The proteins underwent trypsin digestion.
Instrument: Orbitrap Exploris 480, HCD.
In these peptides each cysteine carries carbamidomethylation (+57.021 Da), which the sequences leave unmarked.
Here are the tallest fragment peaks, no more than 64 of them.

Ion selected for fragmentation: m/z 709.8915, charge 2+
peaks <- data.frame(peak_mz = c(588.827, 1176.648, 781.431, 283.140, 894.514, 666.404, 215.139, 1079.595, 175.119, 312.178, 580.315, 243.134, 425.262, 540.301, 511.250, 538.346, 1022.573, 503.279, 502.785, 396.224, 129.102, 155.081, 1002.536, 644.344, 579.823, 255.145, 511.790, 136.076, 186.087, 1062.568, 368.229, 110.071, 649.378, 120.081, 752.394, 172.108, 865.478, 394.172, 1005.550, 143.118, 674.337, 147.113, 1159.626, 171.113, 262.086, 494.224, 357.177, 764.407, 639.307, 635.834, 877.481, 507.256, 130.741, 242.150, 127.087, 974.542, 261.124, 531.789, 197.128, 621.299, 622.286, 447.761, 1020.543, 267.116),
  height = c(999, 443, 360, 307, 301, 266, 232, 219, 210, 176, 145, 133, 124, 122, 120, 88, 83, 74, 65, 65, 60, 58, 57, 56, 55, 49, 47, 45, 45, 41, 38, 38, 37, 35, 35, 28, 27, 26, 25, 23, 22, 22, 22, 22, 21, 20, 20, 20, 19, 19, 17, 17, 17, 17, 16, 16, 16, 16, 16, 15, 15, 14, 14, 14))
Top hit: IEPGQLDQLLHR, probability 0.99
Precursor mass error: +0.5 ppm | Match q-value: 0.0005 | Precursor neutral mass: 1417.768 Da
Peaks accounted for:
imm H	110.071
int. PG-CO	127.087
int. PG	155.081
y1+	175.119
int. GQ	186.087
a2+	215.139
int. QL	242.150
b2+	243.134
int. PGQ	283.140
y2+	312.178
int. QLD	357.177
int. PGQL	396.224
y3+	425.262
y7++	447.761
y8-H2O++	502.785
y8-NH3++	503.279
b5-H2O+	507.256
int. PGQLD	511.250
y8++	511.790
y9-NH3++	531.789
y4+	538.346
y9++	540.301
y10-H2O++	579.823
y10-NH3++	580.315
y10++	588.827
int. PGQLDQ	639.307
y11-H2O++	644.344
y5-NH3+	649.378
y5+	666.404
y6-NH3+	764.407
y6+	781.431
y7-NH3+	877.481
y7+	894.514
y8-NH3+	1005.550
y8+	1022.573
y9-NH3+	1062.568
y9+	1079.595
y10-NH3+	1159.626
y10+	1176.648